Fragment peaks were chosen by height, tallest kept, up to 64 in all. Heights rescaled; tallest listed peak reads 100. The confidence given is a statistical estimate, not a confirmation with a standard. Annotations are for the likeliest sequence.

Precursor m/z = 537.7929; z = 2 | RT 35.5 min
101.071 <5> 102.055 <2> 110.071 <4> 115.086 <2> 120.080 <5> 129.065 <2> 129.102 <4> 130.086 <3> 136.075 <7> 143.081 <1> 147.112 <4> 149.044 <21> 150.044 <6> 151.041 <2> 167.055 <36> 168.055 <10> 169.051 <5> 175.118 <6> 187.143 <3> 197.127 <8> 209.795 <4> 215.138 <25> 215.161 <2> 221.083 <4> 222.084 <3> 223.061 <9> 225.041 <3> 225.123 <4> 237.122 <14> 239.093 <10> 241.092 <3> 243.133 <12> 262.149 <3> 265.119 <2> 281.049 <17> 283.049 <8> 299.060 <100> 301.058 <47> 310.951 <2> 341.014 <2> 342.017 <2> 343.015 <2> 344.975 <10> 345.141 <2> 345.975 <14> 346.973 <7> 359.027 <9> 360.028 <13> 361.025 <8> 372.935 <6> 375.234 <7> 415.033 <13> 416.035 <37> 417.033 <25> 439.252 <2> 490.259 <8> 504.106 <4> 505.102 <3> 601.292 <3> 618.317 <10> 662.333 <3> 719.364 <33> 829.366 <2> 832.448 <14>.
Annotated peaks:
| m/z | ion |
|---|---|
| 175.118 | y1 +R |
| 262.149 | y2 +S |
| 375.234 | y3 +L |
| 490.259 | y4 +D |
| 618.317 | y5 +Q |
| 719.364 | y6 +T |
| 832.448 | y7 +I |
| 243.133 | b2 +EL |
| 237.122 | y4-NH3^2+ |
| 601.292 | y5-NH3 |
| 225.123 | b2-H2O |
| 439.252 | b4-H2O |
| 102.055 | a1 |
| 215.138 | a2 |
| 345.141 | internal TQD |
| 101.071 | imm Q |
Ranking:
1. ELITQDLSR (0.99)
Precursor error: -0.4 ppm
Backbone bonds with an ion: 7 of 8
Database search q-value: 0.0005
Measured neutral mass: 1073.571 Da

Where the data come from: Protein cleavage by trypsin. The mass spectrometer used for acquisition was Q Exactive HF-X.